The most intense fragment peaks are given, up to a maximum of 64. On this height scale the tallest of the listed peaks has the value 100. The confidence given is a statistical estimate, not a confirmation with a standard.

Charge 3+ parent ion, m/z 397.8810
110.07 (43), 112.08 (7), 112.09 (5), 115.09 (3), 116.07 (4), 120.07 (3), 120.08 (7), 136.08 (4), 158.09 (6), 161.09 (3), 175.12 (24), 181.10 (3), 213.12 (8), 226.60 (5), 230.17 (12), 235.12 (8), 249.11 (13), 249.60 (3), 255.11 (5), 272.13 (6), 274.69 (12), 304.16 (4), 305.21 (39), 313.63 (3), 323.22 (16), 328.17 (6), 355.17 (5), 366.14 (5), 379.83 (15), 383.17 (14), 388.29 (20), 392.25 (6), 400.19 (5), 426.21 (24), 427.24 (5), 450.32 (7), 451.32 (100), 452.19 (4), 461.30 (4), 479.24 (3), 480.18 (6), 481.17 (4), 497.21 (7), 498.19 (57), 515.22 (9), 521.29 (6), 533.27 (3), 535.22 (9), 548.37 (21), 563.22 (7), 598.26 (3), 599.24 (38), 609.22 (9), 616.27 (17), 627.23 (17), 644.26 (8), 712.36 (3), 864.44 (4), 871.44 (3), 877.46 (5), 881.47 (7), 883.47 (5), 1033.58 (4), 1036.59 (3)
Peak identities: 451.32 y1; 548.37 y2; 274.69 y2²⁺; 400.19 b3; 515.22 b4; 644.26 b5; 383.17 b3-NH3; 497.21 b4-H2O; 498.19 b4-NH3; 249.11 b4-H2O²⁺; 249.60 b4-NH3²⁺; 627.23 b5-NH3; 313.63 b5-H2O²⁺; 616.27 a5; 112.09 imm R-NH3; 305.21 whole tag
Candidate: QDRDEPK(+304.21)
Conf.: highly likely
Mods: a TMTpro tag on K7
Molecular formula: C43[13C]7H83N13[15N]2O18
Theoretical neutral mass: 1190.6216 Da
Mass error: -0.4 ppm
Explained intensity: 45%
Bonds covered: 4 of 6
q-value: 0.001
From protein: Solute carrier family 4 (anion exchanger), member 1, adaptor protein (Slc4a1ap, E9PX68)
Position in protein: 690-696
Protein's organism: Mus musculus
Neutral mass: 1190.621 Da
Order taken from the database: Q1-R3

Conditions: Sample organism: Mus musculus. The sample: material: chondrocytes; extract: total protein (unenriched); fraction: 03. The enzyme used for digestion was trypsin. The data come from Orbitrap Fusion Lumos.